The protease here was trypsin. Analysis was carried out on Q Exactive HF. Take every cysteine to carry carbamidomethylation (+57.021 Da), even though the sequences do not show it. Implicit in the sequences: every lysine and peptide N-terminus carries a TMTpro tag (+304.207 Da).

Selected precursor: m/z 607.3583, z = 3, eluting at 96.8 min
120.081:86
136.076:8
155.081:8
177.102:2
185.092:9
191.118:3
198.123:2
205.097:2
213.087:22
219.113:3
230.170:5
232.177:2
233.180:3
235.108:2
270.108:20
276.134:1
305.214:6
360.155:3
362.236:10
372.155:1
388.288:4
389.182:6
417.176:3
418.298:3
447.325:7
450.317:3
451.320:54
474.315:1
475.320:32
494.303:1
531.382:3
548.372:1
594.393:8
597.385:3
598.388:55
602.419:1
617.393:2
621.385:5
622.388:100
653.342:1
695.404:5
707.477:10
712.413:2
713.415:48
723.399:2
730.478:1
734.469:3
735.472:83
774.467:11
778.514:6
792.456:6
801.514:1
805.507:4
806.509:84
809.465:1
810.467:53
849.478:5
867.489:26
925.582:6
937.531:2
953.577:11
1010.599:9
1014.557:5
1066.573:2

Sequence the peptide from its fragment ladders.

For precursor m/z 607.3583 and charge 3+: neutral mass 1819.053 Da.

y series (read from the C-terminus; start 19.018, water plus a proton):
y1 451.320: +432.302 = K(+304.21)
y2 598.388: +147.068 = F
y3 713.415: +115.027 = D
y4 810.467: +97.052 = P
y5 867.489: +57.022 = G
y6 1014.557: +147.068 = F
Difference between MH+ and the last y ion: 805.50 = a stretch of undetermined residues

b series read N-terminus first; origin at a proton (1.007):
b1 362.236: +361.229 = G with the terminal +304.21
b2 475.320: +113.084 = L/I
b3 622.388: +147.068 = F
b4 735.472: +113.084 = L/I
b5 806.509: +71.037 = A
b6 953.577: +147.068 = F
b7 1010.599: +57.022 = G

With a calculated mass of 1819.053 Da, GIFLAFGPDFK is the matched peptide. The mass differences alone cannot distinguish L from I.

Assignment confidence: 99%
Annotation: 451.320 y1 +K, 598.388 y2 +F, 713.415 y3 +D, 810.467 y4 +P, 867.489 y5 +G, 1014.557 y6 +F, 362.236 b1 +G, 475.320 b2 +I, 622.388 b3 +F, 735.472 b4 +L, 806.509 b5 +A, 953.577 b6 +F, 1010.599 b7 +G, 695.404 y3-H2O, 792.456 y4-H2O, 849.478 y5-H2O, 447.325 a2, 594.393 a3, 707.477 a4, 778.514 a5, 925.582 a6, 155.081 internal GP, 177.102 internal FG-CO, 185.092 internal PD-CO, 191.118 internal AF-CO, 205.097 internal FG, 213.087 internal PD, 219.113 internal AF, 270.108 internal GPD, 276.134 internal AFG, 360.155 internal PDF, 417.176 internal FGPD, 120.081 immonium F, 305.214 intact tag